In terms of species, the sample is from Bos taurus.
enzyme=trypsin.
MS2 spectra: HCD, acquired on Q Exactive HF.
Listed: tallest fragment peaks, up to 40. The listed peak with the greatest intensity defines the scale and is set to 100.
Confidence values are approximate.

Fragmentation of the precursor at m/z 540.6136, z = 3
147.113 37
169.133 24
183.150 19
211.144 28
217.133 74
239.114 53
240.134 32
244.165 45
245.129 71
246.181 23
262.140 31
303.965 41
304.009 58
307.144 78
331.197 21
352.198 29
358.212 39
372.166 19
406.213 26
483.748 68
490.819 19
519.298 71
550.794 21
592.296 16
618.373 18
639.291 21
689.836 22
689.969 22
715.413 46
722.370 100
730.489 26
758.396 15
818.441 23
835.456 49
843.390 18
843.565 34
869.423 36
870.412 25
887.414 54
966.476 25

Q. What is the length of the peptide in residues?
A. A total of 14 residues.

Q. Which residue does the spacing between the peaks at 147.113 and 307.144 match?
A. Gap 160.031: cysteine (C) with carbamidomethylation, residue mass 160.031.

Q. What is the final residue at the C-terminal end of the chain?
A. K, lysine.

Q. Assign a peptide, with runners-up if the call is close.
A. EGVSFHFTPVLVC(+57.02)K [confident, 99%]

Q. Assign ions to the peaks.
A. [(147.11, "y1"), (307.14, "y2"), (406.21, "y3"), (519.30, "y4"), (618.37, "y5"), (715.41, "y6"), (358.21, "y6++"), (550.79, "y9++"), (639.29, "b6-H2O"), (887.41, "b8-H2O"), (372.17, "internal-SFH")]

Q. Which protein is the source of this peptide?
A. ADP-dependent glucokinase (ADPGK, A2VE47), residues 458 to 471.

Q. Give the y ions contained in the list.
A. y1, y2, y3, y4, y5, y6 and y9.

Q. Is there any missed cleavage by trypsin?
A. Count: 0.

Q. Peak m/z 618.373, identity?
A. m/z 618.373 represents y5, namely the last 5 residues (VLVCK), charge 1+.